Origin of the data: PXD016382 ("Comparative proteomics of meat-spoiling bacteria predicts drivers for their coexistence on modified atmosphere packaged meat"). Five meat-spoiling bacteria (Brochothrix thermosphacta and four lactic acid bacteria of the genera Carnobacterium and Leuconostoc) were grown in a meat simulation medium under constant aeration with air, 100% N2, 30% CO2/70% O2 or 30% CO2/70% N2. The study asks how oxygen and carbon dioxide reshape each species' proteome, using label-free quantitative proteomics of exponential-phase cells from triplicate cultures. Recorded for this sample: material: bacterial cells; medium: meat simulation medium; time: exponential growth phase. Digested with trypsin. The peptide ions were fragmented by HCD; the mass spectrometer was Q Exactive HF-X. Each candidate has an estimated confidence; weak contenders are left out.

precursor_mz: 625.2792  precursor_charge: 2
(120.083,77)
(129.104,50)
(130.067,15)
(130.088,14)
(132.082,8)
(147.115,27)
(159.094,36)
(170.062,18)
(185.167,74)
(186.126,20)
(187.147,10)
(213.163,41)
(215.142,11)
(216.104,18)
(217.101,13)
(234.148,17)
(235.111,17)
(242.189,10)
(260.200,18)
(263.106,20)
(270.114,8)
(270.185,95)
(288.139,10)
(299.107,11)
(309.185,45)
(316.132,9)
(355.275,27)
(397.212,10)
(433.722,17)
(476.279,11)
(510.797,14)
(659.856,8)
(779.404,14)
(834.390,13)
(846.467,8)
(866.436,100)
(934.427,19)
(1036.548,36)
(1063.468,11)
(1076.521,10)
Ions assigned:
147.115: y1
260.200: y2
934.427: y7
1063.468: y8
316.132: b2
129.104: y1-H2O
130.088: y1-NH3
242.189: y2-H2O
288.139: a2
159.094: imm. W
Sequences that fit:
  WEEDWEDIK, strong, 90%
Mods: none | Theoretical neutral mass: 1248.5299 Da | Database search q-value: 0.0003 | Protein: Oleate hydratase (RAK27_11635, A0AAW9K542) | Residues: 461-469 | Taxon: Carnobacterium maltaromaticum | Order not shown by the fragments: E3-D7
Probable co-eluting peptide: VIGLPGDSISYK, 2+, precursor 624.86. Ions: b2 213.163, b3 270.185, y3 397.212, y8 866.436, y10 1036.548